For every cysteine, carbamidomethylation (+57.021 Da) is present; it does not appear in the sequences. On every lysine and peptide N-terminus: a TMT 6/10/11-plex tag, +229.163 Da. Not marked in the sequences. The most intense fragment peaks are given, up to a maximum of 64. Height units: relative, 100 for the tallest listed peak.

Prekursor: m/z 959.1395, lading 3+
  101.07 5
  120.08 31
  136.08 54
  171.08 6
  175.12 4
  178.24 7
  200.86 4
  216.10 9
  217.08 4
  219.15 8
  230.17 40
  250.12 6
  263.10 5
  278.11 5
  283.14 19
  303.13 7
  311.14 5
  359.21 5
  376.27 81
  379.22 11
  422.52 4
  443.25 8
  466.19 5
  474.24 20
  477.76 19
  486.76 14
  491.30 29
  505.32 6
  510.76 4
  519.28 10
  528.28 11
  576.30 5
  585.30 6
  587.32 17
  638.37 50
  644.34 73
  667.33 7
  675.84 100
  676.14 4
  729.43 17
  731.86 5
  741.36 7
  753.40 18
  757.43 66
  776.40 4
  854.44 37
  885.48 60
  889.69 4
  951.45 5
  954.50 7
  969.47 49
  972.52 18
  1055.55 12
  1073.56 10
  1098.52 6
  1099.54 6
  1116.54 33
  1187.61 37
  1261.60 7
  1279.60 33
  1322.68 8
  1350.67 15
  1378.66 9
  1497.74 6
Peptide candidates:
* EDLGLQSTNYFVYFDTDFDK (confidence 99%)
Molecular formula: C127[13C]8H193N25[15N]2O42
Monoisotopic mass: 2874.4006 Da
Cleavages seen: 19 of 19
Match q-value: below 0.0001
From protein: All-trans-retinol 13,14-reductase (RETSAT, A0ABI7W0M5)
Location: 402-421
Residues whose order the peaks leave open: none
Peaks accounted for: Q immonium (101.07), F immonium (120.08), Y immonium (136.08), int. QS (216.10), int. DT (217.08), tag ion (230.17), int. NY-CO (250.12), int. FD (263.10), int. NY (278.11), int. YF-CO (283.14), int. STN (303.13), int. YF (311.14), b1 (359.21), y1 (376.27), int. STNY (466.19), b2 (474.24), y2 (491.30), b3 (587.32), y3 (638.37), b4 (644.34), a5 (729.43), y4 (753.40), b5 (757.43), y5 (854.44), b6 (885.48), y6-H2O (951.45), b7-H2O (954.50), y6 (969.47), b7 (972.52), b8-H2O (1055.55), b8 (1073.56), y7 (1116.54), b9 (1187.61), y8-H2O (1261.60), y8 (1279.60), a10 (1322.68), b10 (1350.67), y9 (1378.66), b11 (1497.74)

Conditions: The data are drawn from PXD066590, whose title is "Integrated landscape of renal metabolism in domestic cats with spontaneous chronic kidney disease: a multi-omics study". Sample organism: Felis catus. Recorded for this sample: material: kidney cortex. Protease: trypsin. The instrument used was Orbitrap Fusion Lumos.